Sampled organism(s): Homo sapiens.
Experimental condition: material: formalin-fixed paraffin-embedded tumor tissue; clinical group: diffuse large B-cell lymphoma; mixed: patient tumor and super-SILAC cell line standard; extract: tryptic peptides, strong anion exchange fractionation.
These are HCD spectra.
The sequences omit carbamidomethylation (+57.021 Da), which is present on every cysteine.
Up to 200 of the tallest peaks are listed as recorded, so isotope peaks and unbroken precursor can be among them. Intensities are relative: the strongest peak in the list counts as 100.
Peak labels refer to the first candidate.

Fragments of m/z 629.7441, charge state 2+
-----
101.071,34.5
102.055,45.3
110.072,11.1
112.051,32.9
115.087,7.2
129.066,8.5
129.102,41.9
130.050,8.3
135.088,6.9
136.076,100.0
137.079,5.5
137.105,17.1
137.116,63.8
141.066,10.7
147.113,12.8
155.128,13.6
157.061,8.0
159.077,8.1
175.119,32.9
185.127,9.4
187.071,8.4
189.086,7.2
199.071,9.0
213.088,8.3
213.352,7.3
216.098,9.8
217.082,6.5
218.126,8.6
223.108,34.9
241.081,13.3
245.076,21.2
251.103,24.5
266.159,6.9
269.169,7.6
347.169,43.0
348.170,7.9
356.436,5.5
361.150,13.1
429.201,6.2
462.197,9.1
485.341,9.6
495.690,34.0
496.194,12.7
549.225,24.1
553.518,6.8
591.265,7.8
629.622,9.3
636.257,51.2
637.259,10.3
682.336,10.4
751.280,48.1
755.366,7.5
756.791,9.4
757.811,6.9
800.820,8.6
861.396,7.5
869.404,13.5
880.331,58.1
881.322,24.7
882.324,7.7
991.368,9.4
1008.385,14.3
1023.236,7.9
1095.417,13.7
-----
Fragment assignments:
175.119 → y1
347.169 → y3
462.197 → y4
549.225 → y5
636.257 → y6
751.280 → y7
880.331 → y8
1008.385 → y9
1095.417 → y10
251.103 → b2
991.368 → y9-17
495.690 → y9-18^2+
361.150 → b3-18
223.108 → a2
216.098 → internal-SQ
217.082 → internal-ED-28
245.076 → internal-ED
101.071 → imm Q
102.055 → imm E
136.076 → imm Y
137.079 → imm Y isotope
348.170 → y3 isotope
496.194 → y9-18^2+ isotope
637.259 → y6 isotope
Interpretation: YSQEDSSDGDR (very high, 99%)
PTMs: none; Calculated mass: 1257.4746 Da; Mass error: -0.7 ppm; Matched intensity: 58%; Source protein: ADP-ribosylation factor-binding protein GGA3 (GGA3, Q9NZ52); Position in protein: 235-245; Species: Homo sapiens; Neutral mass: 1257.474 Da